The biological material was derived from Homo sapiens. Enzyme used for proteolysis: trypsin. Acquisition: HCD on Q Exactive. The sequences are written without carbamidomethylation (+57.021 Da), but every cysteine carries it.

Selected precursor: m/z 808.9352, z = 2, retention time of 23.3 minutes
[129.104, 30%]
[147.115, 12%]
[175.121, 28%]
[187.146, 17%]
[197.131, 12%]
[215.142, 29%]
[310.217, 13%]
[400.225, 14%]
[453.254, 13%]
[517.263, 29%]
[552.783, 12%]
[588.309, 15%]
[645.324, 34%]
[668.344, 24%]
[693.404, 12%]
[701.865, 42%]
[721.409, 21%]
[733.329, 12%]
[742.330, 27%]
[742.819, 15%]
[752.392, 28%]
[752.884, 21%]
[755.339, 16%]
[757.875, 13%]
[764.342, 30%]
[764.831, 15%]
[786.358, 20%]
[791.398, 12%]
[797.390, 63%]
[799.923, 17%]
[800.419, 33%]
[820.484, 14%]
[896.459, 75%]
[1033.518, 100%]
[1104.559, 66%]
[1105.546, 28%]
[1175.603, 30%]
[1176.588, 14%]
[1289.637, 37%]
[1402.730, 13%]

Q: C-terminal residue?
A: Arginine [R].

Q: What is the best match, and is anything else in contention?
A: ITINAAHVEYSTAAR (prob. 0.99)

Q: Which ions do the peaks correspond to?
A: 175.121 [y1+] | 187.146 [a2+] | 197.131 [b2-H2O+] | 215.142 [b2+] | 310.217 [b3-H2O+] | 400.225 [int(TINA)] | 517.263 [y9++] | 552.783 [y10++] | 645.324 [y12++] | 668.344 [y6+] | 701.865 [y13++] | 721.409 [b7+] | 752.392 [y14++] | 797.390 [y7+] | 799.923 [p-H2O++] | 800.419 [p-NH3++] | 820.484 [b8+] | 896.459 [y8+] | 1033.518 [y9+] | 1104.559 [y10+] | 1175.603 [y11+] | 1289.637 [y12+] | 1402.730 [y13+]

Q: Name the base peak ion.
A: The ion observed at m/z 1033.518 is y9+. It represents the last 9 residues (HVEYSTAAR), charge 1+.

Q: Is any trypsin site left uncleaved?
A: None.

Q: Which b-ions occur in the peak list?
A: b2, b7 and b8.

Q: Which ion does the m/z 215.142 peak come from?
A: You are looking at b2+ at m/z 215.142, which corresponds to the first 2 residues (IT), charge 1+.